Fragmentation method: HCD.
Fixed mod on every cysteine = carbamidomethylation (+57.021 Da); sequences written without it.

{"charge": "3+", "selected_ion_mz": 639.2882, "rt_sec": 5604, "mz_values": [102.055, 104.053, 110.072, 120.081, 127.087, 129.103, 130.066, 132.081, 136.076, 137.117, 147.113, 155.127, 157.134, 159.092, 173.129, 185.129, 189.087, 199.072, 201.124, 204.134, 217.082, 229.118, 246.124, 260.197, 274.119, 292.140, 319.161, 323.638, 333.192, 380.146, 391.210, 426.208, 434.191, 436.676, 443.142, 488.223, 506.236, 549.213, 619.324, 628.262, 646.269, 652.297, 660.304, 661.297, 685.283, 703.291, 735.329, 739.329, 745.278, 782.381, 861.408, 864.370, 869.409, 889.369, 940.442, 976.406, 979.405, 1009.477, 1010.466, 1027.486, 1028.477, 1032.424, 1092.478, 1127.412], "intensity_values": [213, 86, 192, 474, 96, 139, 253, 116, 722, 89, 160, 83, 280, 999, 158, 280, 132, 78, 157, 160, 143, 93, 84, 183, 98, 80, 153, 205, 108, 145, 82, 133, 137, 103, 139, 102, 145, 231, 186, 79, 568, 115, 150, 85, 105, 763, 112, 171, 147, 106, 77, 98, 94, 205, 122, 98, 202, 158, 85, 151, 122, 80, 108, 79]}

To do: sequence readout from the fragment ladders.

The uncharged mass of the precursor at m/z 639.2882 (3+) is 1914.843 Da.

Reading the y ions from the C-terminus, with water plus a proton (19.018) as the start:
y1 147.113: +128.095 = K
y2 204.134: +57.021 = G
y3 319.161: +115.027 = D
y4 434.191: +115.030 = D
y5 549.213: +115.022 = perhaps D
y6 646.269: +97.056 = P
y7 703.291: +57.022 = G
y8 889.369: +186.078 = W
y9 976.406: +87.037 = S
From the last y ion to the whole peptide (MH+): 939.44 = a stretch of undetermined residues

b fragments, read from the N-terminus, starting with one proton (1.007):
b? 292.140: +291.133 = a mass that would fit Q + Y
b? 391.210: +99.070 = V
b? 506.236: +115.026 = D
b? 619.324: +113.088 = L/I
b? 782.381: +163.057 = Y
b? 869.409: +87.028 = S
b? 940.442: +71.033 = A
b? 1027.486: +87.044 = S

What the steps support is [gap 291.133]VDLYSASWGP[gap 115.022]DDGK; they leave the rest open. Any L could be I.

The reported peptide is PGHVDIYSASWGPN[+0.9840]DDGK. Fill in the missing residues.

PGH weighs 291.133, for the gap of 291.133.
N[+0.9840] weighs 115.027, for the gap of 115.022.
Total: 1914.838 Da calculated, 1914.843 Da from the precursor.

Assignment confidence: very strong
Annotation: imm. W at 159.092, y7 at 703.291, imm. Y at 136.076, y6 at 646.269, y5 at 549.213, y6++ at 323.638, y8 at 889.369, imm. H at 110.072, b6 at 619.324, y1 at 147.113, y2 at 204.134, b10-H2O at 1009.477, internal DI-CO at 201.124, y3 at 319.161, b10 at 1027.486, b5 at 506.236, y1-H2O at 129.103, internal PN[+0.9840]DD at 443.142, y4 at 434.191, b8-H2O++ at 426.208, b9 at 940.442, b7 at 782.381, y7-H2O at 685.283, y8-NH3++ at 436.676, b5-H2O at 488.223, internal SW at 274.119, y9 at 976.406, a2 at 127.087, b8 at 869.409, internal DI at 229.118, internal SW-CO at 246.124, b4 at 391.210, b3 at 292.140, y6-H2O at 628.262